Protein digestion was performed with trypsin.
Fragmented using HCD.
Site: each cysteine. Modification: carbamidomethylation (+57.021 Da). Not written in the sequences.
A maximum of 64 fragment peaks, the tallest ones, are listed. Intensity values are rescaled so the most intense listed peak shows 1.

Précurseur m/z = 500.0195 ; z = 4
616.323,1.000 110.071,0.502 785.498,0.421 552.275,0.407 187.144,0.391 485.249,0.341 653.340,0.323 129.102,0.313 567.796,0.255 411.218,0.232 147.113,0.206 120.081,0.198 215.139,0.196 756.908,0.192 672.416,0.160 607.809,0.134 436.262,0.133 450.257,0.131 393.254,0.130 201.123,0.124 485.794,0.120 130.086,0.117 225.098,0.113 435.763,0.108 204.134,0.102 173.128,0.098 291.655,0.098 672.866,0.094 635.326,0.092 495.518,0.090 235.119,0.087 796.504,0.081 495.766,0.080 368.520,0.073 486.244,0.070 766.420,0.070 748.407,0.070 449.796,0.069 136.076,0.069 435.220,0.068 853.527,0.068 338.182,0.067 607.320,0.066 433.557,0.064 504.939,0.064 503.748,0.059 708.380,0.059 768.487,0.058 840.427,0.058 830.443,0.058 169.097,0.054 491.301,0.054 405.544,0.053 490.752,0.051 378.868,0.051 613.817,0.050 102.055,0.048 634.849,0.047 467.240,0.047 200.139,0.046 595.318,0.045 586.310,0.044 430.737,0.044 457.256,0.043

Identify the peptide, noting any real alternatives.
HSIFPALPHHGQERRSK
Confidence: near certain

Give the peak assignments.
y10++ 616.32, imm. H 110.07, b4 485.25, b6 653.34, y1-H2O 129.10, y9++ 567.80, y10+++ 411.22, y1 147.11, imm. F 120.08, y13++ 756.91, y10-NH3++ 607.81, int(SI) 201.12, y1-NH3 130.09, b2 225.10, int(SI-CO) 173.13, b5++ 291.66, y11++ 672.87, b6-H2O 635.33, parent-H2O++++ 495.52, int(PH) 235.12, parent-NH3++++ 495.77, b7 766.42, b7-H2O 748.41, b3 338.18, y10-H2O++ 607.32, y13+++ 504.94, y12++ 708.38, y14++ 830.44, int(PA) 169.10, y8-NH3++ 490.75, y9+++ 378.87, imm. E 102.06, b4-H2O 467.24, y7++ 430.74, a4 457.26
Another precursor seems to contribute: TLLARQIGK, 2+, precursor 500.32. Ions: y2 204.13, b2 215.14, y6 672.42, y7 785.50, b7 796.50, b8 853.53